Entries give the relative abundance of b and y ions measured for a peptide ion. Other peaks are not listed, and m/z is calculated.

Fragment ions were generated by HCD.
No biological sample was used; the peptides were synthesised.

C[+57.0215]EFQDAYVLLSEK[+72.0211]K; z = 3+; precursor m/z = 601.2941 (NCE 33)
BEGIN PEAKS
563.304 | 100 <y4>
676.388 | 89 <y5>
789.472 | 72 <y6>
347.229 | 71 <y2>
888.540 | 22 <y7>
476.271 | 16 <y3>
147.113 | 10 <y1>
680.234 | 5 <b5>
1051.603 | 4 <y8>
338.697 | 3 <y5++>
565.208 | 2 <b4>
END PEAKS

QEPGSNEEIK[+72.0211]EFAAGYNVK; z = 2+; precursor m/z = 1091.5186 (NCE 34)
BEGIN PEAKS
998.494 | 100 <y9>
1198.610 | 88 <y10>
580.309 | 75 <y5>
869.452 | 73 <y8>
722.383 | 72 <y7>
651.346 | 58 <y6>
1311.694 | 53 <y11>
258.108 | 48 <b2>
147.113 | 45 <y1>
962.968 | 41 <y17++>
360.224 | 39 <y3>
END PEAKS

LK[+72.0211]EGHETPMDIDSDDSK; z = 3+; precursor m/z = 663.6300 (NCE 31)
BEGIN PEAKS
147.113 | 100 <y1>
666.258 | 63 <y6>
894.369 | 63 <y8>
234.145 | 58 <y2>
1122.462 | 52 <y10>
867.421 | 49 <b7>
551.231 | 43 <y5>
779.342 | 39 <y7>
383.690 | 35 <b6++>
314.207 | 34 <b2>
561.735 | 31 <y10++>
1025.409 | 31 <y9>
434.214 | 28 <b7++>
1210.541 | 25 <b10>
637.330 | 23 <b5>
349.172 | 22 <y3>
766.373 | 17 <b6>
443.250 | 14 <b3>
605.774 | 14 <b10++>
938.399 | 14 <y16++>
1223.510 | 14 <y11>
319.169 | 13 <b5++>
838.341 | 9 <y15++>
464.199 | 9 <y4>
482.740 | 7 <b8++>
548.261 | 6 <b9++>
773.820 | 5 <y14++>
1095.514 | 4 <b9>
447.688 | 3 <y8++>
513.208 | 3 <y9++>
745.309 | 1 <y13++>
333.632 | 1 <y6++>
END PEAKS